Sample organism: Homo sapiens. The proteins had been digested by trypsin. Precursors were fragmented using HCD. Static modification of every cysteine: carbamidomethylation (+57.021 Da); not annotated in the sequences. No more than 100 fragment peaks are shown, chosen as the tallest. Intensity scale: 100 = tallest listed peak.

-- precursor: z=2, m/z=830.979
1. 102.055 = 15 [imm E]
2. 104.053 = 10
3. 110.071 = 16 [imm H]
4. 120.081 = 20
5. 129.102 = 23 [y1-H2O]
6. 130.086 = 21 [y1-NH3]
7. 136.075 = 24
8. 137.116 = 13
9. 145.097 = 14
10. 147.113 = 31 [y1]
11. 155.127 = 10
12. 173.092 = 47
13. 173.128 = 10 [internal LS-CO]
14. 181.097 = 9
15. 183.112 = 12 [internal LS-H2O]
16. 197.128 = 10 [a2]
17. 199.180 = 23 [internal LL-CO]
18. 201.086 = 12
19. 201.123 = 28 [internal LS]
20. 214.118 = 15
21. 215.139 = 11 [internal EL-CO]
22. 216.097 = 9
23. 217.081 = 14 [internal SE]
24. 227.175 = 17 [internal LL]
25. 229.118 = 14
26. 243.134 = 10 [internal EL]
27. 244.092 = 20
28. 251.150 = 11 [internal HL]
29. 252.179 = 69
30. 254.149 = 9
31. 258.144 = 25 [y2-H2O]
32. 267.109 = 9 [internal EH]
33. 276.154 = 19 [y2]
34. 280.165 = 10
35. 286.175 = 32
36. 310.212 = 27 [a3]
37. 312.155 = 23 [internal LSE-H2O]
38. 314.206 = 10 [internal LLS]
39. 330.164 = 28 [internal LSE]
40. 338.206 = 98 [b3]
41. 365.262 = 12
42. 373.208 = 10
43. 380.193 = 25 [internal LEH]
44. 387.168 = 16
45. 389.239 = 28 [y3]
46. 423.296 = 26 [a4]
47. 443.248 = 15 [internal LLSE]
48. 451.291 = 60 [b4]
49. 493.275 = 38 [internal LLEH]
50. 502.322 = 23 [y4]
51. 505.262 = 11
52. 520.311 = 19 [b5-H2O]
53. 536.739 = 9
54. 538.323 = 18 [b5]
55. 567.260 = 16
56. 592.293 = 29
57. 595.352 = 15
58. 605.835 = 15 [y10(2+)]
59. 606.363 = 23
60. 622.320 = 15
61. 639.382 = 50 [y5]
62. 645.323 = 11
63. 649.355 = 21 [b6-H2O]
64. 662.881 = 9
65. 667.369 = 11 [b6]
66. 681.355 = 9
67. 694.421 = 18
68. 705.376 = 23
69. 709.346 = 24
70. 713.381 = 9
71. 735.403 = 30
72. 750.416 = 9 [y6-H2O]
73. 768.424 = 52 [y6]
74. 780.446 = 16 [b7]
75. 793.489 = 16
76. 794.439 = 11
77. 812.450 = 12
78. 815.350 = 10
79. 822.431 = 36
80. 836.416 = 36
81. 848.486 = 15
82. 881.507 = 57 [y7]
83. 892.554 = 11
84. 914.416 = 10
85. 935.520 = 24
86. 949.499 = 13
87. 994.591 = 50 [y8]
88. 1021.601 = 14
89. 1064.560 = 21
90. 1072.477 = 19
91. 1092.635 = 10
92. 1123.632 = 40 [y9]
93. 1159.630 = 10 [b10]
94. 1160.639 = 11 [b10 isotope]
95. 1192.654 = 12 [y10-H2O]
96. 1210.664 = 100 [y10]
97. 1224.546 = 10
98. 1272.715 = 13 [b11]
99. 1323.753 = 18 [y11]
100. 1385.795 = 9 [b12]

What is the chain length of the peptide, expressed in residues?
Residues: 14.

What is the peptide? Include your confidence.
(-17.03)-QLLLSELLEHLLEK
Estimated confidence: 99%
Other contenders: none found

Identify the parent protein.
Caspase-2 (CASP2, P42575), residues 50 to 63.